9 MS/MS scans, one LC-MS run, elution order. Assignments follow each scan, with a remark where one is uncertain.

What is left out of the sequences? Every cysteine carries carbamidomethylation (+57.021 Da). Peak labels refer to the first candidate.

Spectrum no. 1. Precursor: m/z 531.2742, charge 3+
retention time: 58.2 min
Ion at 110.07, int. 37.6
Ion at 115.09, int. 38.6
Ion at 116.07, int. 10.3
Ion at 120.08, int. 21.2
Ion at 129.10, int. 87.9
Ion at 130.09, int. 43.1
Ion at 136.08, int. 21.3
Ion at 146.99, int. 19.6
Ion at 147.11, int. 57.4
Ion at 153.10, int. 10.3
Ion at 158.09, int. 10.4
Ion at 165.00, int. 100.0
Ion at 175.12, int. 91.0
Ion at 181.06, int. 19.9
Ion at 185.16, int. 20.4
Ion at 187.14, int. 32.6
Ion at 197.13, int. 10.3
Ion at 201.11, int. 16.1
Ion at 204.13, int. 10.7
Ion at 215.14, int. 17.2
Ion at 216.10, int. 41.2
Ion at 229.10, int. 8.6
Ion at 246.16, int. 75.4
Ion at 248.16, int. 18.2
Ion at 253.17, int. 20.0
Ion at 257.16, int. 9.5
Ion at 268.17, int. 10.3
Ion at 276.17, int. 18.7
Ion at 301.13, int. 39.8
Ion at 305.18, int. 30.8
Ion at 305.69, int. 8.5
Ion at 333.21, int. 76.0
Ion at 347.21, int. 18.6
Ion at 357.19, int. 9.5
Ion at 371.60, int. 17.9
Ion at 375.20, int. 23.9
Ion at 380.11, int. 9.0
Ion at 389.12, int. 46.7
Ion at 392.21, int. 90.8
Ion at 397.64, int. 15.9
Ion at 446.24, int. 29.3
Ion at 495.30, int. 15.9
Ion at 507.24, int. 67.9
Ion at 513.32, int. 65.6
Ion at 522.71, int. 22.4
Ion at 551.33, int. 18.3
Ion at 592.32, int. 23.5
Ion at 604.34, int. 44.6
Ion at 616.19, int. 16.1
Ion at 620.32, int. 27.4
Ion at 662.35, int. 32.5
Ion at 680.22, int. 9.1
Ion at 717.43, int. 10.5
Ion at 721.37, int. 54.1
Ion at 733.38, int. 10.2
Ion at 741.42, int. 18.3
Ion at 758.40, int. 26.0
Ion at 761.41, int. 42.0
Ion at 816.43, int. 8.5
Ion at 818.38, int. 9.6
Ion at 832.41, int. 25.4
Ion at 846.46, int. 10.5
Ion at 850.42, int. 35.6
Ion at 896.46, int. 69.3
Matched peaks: [(147.11, "y1+"), (248.16, "y2+"), (305.18, "y3+"), (392.21, "y4+"), (507.24, "y5+"), (620.32, "y6+"), (721.37, "y7+"), (850.42, "y8+"), (513.32, "b4+"), (257.16, "b4++"), (305.69, "b5++"), (129.10, "y1-H2O+"), (130.09, "y1-NH3+"), (116.07, "y2-NH3++"), (832.41, "y8-H2O+"), (253.17, "b2-NH3+"), (495.30, "b4-H2O+")]
Matches:
#1 LRKDPMETIDSGTK isolated at M+1, high
Backbone bonds with an ion: 10 of 13 | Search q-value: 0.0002

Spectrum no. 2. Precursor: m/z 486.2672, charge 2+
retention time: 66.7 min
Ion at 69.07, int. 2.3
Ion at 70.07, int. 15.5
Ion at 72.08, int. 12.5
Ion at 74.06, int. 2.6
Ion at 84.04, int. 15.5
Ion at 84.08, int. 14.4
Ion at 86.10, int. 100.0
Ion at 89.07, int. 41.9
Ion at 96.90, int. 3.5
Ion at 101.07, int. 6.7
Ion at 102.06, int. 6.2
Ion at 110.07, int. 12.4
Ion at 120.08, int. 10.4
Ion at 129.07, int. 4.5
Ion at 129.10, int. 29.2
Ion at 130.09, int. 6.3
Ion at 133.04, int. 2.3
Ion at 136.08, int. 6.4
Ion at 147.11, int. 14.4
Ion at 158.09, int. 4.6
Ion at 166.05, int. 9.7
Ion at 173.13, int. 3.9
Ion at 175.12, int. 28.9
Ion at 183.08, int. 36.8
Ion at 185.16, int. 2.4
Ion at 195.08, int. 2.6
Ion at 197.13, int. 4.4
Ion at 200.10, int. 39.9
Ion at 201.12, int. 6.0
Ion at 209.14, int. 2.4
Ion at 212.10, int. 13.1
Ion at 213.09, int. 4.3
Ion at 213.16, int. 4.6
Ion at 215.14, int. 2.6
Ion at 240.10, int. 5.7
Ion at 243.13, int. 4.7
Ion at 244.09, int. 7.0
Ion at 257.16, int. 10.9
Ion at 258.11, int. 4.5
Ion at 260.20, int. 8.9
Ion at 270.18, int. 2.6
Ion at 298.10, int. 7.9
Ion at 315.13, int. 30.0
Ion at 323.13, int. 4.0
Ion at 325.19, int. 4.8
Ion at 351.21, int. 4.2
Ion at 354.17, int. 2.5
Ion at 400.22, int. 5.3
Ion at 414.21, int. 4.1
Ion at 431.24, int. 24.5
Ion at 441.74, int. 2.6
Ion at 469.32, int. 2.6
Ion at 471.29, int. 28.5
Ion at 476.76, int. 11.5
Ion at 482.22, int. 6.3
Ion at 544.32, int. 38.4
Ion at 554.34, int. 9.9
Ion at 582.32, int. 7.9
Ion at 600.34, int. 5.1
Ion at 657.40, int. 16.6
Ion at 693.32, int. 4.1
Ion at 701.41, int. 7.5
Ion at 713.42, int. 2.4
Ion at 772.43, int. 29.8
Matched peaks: [(147.11, "y1+"), (260.20, "y2+"), (471.29, "y4+"), (600.34, "y5+"), (713.42, "y6+"), (258.11, "b2+"), (129.10, "y1-H2O+"), (130.09, "y1-NH3+"), (582.32, "y5-H2O+"), (240.10, "b2-H2O+"), (482.22, "b4-H2O+"), (693.32, "b6-H2O+"), (101.07, "a1+"), (476.76, "precursor-H2O++"), (325.19, "int(PNL)"), (70.07, "imm P"), (84.04, "imm E-H2O"), (84.08, "imm K-NH3"), (86.10, "imm L/I"), (102.06, "imm E")]
Matches:
#1 QEIEPNLK isolated at M+1, very high
Backbone bonds with an ion: 5 of 7 | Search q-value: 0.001

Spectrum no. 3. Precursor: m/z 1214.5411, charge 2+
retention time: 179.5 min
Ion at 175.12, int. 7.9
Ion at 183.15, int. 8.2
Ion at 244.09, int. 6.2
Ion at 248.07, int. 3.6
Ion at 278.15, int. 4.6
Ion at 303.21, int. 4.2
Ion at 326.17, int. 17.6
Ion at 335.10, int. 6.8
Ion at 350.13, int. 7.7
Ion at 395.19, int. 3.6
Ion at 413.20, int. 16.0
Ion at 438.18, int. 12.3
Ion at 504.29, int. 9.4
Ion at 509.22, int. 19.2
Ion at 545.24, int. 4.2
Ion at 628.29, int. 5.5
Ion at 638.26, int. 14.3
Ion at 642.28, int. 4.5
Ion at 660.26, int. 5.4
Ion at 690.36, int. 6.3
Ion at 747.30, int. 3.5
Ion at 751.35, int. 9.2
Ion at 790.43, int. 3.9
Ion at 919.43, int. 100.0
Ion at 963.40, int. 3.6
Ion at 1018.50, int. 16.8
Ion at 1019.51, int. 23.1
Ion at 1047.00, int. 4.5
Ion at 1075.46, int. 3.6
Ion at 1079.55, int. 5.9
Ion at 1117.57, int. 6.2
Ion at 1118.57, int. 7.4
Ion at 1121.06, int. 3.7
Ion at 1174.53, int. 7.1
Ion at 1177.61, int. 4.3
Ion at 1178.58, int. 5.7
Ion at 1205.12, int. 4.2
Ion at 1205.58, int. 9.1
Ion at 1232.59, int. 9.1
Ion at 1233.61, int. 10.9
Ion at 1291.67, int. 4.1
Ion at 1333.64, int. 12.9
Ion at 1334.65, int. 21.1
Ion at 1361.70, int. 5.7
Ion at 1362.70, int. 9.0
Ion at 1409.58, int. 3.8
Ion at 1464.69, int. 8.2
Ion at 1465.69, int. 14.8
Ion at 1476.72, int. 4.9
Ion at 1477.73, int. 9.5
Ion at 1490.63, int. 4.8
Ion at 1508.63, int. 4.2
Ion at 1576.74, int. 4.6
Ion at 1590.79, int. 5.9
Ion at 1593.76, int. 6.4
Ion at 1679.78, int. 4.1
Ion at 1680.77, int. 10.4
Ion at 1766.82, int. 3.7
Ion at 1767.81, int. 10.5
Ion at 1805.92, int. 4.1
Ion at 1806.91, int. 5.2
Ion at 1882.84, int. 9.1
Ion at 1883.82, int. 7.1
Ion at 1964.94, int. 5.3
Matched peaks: [(278.15, "y2+"), (438.18, "y3+"), (509.22, "y4+"), (638.26, "y5+"), (751.35, "y6+"), (919.43, "y8+"), (1018.50, "y9+"), (1117.57, "y10+"), (1232.59, "y11+"), (1333.64, "y12+"), (1464.69, "y13+"), (1679.78, "y15+"), (1766.82, "y16+"), (248.07, "b2+"), (335.10, "b3+"), (545.24, "b5+"), (660.26, "b6+"), (747.30, "b7+"), (1490.63, "b14-NH3+"), (326.17, "int(PID)"), (413.20, "int(SPID)"), (628.29, "int(PIDSSQ)"), (1019.51, "y9+ M+1"), (1118.57, "y10+ M+1"), (1233.61, "y11+ M+1"), (1334.65, "y12+ M+1"), (1465.69, "y13+ M+1"), (1680.77, "y15+ M+1"), (1767.81, "y16+ M+1")]
Matches:
#1 SCSPIDSSQMTDVVPALEACMK isolated at M+2, moderate
#2 SCSPIDSSQ[Deamidated]MTDVVPALEACMK isolated at M+1, very low
Either deamidation, or the instrument picked a heavier isotope.

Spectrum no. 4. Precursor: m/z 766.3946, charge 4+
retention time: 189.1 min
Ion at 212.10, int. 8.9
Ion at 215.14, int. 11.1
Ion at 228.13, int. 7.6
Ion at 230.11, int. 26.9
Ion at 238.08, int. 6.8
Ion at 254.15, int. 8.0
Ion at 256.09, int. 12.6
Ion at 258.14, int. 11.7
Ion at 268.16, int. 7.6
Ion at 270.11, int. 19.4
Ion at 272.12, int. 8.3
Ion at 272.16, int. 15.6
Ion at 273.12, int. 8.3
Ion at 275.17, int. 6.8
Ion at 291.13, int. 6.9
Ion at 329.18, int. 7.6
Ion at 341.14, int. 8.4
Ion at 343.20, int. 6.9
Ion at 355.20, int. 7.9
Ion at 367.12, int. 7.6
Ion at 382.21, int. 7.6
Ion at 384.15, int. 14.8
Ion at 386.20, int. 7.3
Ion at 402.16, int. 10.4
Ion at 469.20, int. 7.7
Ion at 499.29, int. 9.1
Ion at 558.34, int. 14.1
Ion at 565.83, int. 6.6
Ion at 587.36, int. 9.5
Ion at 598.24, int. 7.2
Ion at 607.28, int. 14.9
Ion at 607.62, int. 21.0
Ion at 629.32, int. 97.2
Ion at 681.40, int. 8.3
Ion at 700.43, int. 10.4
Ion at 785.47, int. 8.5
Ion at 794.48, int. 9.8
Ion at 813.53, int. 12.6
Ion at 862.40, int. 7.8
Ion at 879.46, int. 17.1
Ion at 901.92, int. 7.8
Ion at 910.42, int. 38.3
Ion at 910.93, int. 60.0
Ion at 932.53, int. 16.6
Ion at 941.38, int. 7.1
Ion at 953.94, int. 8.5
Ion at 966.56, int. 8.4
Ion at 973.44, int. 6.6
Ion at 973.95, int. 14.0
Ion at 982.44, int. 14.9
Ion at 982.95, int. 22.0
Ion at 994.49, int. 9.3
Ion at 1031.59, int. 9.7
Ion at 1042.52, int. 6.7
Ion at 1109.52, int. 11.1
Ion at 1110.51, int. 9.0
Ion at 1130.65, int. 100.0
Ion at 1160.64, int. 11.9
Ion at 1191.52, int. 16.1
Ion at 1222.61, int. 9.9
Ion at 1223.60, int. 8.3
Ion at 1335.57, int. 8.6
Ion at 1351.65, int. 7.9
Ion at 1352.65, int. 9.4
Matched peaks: [(275.17, "y2+"), (629.32, "y5+"), (879.46, "y7+"), (994.49, "y8+"), (1109.52, "y9+"), (1222.61, "y10+"), (1351.65, "y11+"), (910.42, "y16++"), (607.28, "y16+++"), (953.94, "y17++"), (982.44, "y18++"), (272.16, "b3+"), (499.29, "b5+"), (258.14, "y2-NH3+"), (386.20, "y3-H2O+"), (901.92, "y16-NH3++"), (973.44, "y18-H2O++"), (973.95, "y18-NH3++"), (254.15, "b3-H2O+"), (382.21, "b4-H2O+"), (681.40, "b7-H2O+"), (794.48, "b8-H2O+"), (966.56, "b10-H2O+"), (270.11, "int(PGD)"), (329.18, "int(TQV)"), (341.14, "int(PGDA)"), (343.20, "int(LTQ)"), (355.20, "int(LGSP)"), (469.20, "int(PGDAQ)"), (598.24, "int(PGDAQE)"), (607.62, "y16+++ M+1"), (910.93, "y16++ M+1"), (982.95, "y18++ M+1"), (1352.65, "y11+ M+1")]
Matches:
#1 GLTQVLSLATLGSPGDAQELDDLHPQEQK isolated at M+2, high
Backbone bonds with an ion: 12 of 28 | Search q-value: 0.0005

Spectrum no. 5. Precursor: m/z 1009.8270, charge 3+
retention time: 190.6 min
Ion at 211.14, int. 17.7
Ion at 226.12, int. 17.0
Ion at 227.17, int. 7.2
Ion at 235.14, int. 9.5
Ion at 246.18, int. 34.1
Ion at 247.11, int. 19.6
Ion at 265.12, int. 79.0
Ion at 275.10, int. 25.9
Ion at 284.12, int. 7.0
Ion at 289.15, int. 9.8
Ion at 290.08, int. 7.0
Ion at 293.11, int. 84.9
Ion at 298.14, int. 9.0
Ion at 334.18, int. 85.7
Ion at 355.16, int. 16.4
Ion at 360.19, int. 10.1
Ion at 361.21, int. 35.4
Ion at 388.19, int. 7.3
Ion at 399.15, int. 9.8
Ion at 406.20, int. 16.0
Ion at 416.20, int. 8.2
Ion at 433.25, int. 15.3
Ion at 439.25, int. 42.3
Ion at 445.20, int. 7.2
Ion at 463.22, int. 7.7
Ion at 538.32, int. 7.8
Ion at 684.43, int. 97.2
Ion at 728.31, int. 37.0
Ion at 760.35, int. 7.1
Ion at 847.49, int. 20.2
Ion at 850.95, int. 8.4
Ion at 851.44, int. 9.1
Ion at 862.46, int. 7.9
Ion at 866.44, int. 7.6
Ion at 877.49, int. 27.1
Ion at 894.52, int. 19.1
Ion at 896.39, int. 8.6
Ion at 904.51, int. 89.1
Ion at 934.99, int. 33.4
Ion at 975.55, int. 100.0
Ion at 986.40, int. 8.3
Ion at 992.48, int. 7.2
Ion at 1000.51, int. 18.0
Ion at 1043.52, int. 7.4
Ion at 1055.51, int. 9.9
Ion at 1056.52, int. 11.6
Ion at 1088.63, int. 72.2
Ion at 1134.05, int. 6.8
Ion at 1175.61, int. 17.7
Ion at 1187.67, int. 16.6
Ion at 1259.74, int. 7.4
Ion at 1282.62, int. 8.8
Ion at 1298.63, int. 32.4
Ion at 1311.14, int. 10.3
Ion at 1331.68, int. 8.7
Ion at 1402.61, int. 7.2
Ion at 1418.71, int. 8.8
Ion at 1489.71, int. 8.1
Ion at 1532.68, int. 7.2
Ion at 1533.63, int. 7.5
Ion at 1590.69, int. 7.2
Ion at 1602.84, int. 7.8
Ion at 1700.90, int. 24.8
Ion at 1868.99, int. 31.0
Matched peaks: [(246.18, "y2+"), (361.21, "y3+"), (684.43, "y6+"), (847.49, "y7+"), (904.51, "y8+"), (975.55, "y9+"), (1088.63, "y10+"), (293.11, "b2+"), (406.20, "b3+"), (463.22, "b4+"), (760.35, "b7+"), (275.10, "b2-H2O+"), (388.19, "b3-H2O+"), (1533.63, "b14-H2O+"), (265.12, "a2+"), (211.14, "int(PL)"), (226.12, "int(GPA)"), (227.17, "int(IL)"), (290.08, "int(CE)"), (298.14, "int(PAE)"), (334.18, "int(YIG)"), (355.16, "int(GPAE)"), (439.25, "int(PLID)"), (538.32, "int(PLIDV)")]
Matches:
#1 EYIGPAEN[Deamidated]GMKEACESGILAGYPLIDVK isolated at M+2, high
#2 EYIGPAENGMKEACESGILAGYPLIDVK isolated at M+3, very low
Either deamidation, or the instrument picked a heavier isotope.
Backbone bonds with an ion: 11 of 27

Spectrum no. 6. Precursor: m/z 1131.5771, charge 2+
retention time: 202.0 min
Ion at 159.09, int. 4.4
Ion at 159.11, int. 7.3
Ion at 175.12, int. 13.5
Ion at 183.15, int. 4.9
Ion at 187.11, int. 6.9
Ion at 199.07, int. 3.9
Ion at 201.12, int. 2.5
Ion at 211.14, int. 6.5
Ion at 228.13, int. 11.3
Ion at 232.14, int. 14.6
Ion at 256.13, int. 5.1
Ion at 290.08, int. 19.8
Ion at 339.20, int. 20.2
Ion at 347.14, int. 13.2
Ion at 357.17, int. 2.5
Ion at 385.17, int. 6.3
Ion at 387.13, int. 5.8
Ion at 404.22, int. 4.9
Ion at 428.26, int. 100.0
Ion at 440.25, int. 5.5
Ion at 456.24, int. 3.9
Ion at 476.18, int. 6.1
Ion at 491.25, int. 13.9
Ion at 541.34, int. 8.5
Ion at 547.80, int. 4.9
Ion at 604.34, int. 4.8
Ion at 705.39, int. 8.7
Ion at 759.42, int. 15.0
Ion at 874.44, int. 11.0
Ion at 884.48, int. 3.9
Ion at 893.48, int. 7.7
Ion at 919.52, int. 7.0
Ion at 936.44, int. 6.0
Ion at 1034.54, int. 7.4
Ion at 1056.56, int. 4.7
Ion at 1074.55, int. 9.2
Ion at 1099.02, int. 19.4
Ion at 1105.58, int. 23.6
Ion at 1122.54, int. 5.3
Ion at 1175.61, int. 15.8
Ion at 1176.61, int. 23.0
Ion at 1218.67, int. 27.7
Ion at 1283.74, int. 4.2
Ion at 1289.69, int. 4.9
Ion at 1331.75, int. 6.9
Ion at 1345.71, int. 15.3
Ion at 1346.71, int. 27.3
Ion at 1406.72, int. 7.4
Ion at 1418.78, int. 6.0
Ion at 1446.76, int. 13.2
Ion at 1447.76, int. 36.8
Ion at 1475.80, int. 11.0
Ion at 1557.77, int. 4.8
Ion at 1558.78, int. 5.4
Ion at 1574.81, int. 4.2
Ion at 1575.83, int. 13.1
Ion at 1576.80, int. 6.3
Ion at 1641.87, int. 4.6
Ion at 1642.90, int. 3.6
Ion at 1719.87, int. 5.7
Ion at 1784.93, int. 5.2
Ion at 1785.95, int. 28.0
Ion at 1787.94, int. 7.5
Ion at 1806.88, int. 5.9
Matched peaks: [(175.12, "y1+"), (232.14, "y2+"), (404.22, "y4+"), (491.25, "y5+"), (604.34, "y6+"), (705.39, "y7+"), (1447.76, "y15+"), (1576.80, "y16+"), (1806.88, "y18+"), (228.13, "b2+"), (456.24, "b4+"), (1557.77, "b15+"), (1074.55, "y11-NH3+"), (1558.78, "y16-H2O+")]
Matches:
#1 LNLDTQ[Deamidated]EGSIVADTVTLSATGR, moderate

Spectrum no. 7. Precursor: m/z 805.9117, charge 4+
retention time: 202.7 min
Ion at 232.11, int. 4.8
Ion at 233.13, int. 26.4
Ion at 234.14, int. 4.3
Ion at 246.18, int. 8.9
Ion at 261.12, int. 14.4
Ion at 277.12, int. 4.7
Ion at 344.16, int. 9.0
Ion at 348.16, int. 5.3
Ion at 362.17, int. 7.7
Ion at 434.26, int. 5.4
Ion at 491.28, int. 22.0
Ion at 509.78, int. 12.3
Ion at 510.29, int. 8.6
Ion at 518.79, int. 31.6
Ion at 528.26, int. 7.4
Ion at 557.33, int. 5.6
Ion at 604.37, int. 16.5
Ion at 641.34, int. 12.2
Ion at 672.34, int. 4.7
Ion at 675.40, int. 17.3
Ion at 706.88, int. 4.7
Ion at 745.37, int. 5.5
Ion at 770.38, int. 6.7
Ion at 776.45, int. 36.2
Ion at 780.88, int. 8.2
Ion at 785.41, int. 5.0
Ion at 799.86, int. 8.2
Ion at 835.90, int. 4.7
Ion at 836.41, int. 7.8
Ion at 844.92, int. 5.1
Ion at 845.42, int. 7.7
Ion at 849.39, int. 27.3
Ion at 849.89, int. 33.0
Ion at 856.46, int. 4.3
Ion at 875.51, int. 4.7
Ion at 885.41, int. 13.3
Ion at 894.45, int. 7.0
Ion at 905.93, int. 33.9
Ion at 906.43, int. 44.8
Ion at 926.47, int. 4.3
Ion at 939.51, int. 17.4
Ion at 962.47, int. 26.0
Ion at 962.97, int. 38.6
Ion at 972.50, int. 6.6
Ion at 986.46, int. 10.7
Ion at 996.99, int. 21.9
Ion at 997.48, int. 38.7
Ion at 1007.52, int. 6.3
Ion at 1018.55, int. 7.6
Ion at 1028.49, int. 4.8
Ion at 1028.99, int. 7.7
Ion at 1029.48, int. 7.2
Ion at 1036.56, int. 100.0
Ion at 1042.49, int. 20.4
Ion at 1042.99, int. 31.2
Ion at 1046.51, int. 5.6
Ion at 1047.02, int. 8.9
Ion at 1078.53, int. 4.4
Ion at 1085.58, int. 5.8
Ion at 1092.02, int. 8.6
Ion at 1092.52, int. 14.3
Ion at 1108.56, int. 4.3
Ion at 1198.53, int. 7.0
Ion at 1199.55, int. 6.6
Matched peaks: [(234.14, "y2+"), (434.26, "y4+"), (491.28, "y5+"), (604.37, "y6+"), (675.40, "y7+"), (776.45, "y8+"), (939.51, "y9+"), (1036.56, "y10+"), (518.79, "y10++"), (972.50, "y26+++"), (528.26, "b5+"), (641.34, "b6+"), (770.38, "b7+"), (885.41, "b8+"), (986.46, "b9+"), (1198.53, "b11+"), (799.86, "b14++"), (849.39, "b15++"), (905.93, "b16++"), (962.47, "b17++"), (1042.49, "b18++"), (1092.02, "b19++"), (1018.55, "y10-H2O+"), (509.78, "y10-H2O++"), (1108.56, "y20-NH3++"), (233.13, "int(PY-CO)"), (261.12, "int(PY)"), (344.16, "int(PYT-H2O)"), (362.17, "int(PYT)"), (849.89, "b15++ M+1"), (906.43, "b16++ M+1"), (962.97, "b17++ M+1"), (1042.99, "b18++ M+1"), (1092.52, "b19++ M+1")]
Matches:
#1 GFVSHLEDTPDERDVILCVPYTALGSLSK isolated at M+2, very high
Backbone bonds with an ion: 20 of 28 | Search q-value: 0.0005

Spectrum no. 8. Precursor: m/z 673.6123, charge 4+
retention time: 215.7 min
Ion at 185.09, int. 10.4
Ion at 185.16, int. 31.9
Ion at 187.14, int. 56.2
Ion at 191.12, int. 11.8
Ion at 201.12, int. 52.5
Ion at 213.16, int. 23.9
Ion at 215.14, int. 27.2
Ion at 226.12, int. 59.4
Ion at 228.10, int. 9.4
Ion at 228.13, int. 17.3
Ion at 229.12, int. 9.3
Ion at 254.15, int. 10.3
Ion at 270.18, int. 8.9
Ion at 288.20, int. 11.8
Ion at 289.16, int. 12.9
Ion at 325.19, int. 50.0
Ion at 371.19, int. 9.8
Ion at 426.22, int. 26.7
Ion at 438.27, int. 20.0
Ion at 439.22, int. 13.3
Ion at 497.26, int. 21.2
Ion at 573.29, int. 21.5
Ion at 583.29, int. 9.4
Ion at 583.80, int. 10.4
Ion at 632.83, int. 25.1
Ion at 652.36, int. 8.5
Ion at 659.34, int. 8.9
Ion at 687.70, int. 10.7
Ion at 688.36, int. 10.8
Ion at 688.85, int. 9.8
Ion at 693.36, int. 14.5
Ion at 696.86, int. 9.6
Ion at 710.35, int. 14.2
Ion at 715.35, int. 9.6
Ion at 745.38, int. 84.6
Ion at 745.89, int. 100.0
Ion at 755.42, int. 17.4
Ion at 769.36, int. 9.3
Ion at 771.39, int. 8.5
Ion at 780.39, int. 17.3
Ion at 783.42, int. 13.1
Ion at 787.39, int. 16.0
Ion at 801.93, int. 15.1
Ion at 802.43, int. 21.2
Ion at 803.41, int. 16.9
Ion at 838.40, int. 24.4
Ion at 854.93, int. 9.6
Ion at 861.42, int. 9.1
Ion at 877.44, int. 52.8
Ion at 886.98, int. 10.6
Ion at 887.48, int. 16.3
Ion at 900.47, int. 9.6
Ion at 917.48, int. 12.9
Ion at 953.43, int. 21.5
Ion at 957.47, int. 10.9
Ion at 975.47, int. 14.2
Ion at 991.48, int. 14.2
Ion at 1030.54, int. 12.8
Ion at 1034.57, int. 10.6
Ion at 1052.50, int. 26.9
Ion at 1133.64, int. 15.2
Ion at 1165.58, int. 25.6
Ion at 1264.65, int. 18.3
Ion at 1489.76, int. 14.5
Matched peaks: [(289.16, "y2+"), (426.22, "y3+"), (573.29, "y4+"), (710.35, "y5+"), (838.40, "y6+"), (953.43, "y7+"), (1052.50, "y8+"), (1165.58, "y9+"), (583.29, "y9++"), (1264.65, "y10+"), (632.83, "y10++"), (696.86, "y11++"), (1489.76, "y12+"), (745.38, "y12++"), (497.26, "y12+++"), (801.93, "y13++"), (886.98, "y15++"), (201.12, "b2+"), (975.47, "b10+"), (957.47, "b10-H2O+"), (228.13, "int(GLG)"), (325.19, "int(PQV)"), (438.27, "int(LPQV)"), (652.36, "int(PQVIVD)"), (583.80, "y9++ M+1"), (745.89, "y12++ M+1"), (802.43, "y13++ M+1"), (887.48, "y15++ M+1")]
Matches:
#1 SLVDMTTGLGILPQVIVDQHFHNR isolated at M+1, very high
Backbone bonds with an ion: 15 of 23 | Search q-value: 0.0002

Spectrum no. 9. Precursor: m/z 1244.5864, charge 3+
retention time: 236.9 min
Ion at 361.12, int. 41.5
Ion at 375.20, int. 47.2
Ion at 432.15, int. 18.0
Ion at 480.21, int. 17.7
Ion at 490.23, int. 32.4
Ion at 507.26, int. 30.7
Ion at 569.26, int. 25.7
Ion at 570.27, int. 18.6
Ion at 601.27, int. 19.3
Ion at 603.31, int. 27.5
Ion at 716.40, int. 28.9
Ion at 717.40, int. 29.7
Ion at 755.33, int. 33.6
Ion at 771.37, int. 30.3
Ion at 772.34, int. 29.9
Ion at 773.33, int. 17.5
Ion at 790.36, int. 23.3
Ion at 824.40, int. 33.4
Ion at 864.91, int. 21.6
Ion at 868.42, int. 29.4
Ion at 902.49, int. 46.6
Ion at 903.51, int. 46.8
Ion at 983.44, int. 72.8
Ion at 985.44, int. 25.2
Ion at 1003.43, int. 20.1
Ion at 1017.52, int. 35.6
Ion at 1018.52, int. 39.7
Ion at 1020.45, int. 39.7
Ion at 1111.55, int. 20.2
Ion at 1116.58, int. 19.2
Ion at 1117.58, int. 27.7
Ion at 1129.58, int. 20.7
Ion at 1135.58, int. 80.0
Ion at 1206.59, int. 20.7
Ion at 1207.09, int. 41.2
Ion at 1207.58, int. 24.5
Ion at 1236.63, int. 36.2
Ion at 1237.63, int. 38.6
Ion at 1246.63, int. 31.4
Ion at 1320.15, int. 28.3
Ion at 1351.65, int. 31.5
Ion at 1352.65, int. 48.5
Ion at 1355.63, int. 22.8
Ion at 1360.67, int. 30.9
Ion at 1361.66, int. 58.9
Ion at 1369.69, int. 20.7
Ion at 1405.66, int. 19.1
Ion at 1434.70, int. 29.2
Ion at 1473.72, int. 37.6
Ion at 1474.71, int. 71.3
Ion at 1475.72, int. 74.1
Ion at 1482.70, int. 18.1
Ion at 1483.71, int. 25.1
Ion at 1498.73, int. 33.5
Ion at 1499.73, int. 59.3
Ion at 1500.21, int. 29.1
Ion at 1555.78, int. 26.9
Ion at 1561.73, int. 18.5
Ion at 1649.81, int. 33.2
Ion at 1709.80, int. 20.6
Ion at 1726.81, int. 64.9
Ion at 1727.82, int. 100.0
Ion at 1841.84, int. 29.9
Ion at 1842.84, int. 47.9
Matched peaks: [(375.20, "y3+"), (490.23, "y4+"), (603.31, "y5+"), (716.40, "y6+"), (902.49, "y8+"), (1017.52, "y9+"), (1116.58, "y10+"), (1360.67, "y12+"), (1473.72, "y13+"), (1555.78, "y26++"), (1649.81, "y28++"), (361.12, "b3+"), (432.15, "b4+"), (771.37, "b14-NH3++"), (983.44, "b17-H2O++"), (717.40, "y6+ M+1"), (1018.52, "y9+ M+1"), (1117.58, "y10+ M+1"), (1361.66, "y12+ M+1"), (1474.71, "y13+ M+1"), (1475.72, "y13+ M+2")]
Matches:
#1 DNMATSMVEVVQRPFN[Deamidated]YCIIDEVDSVLIDEAR isolated at M+2, moderate
#2 DNMATSMVEVVQ[Deamidated]RPFNYCIIDEVDSVLIDEAR isolated at M+2, very low

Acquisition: Digestion enzyme: trypsin. Fragmentation was carried out by HCD, with Q Exactive as the instrument.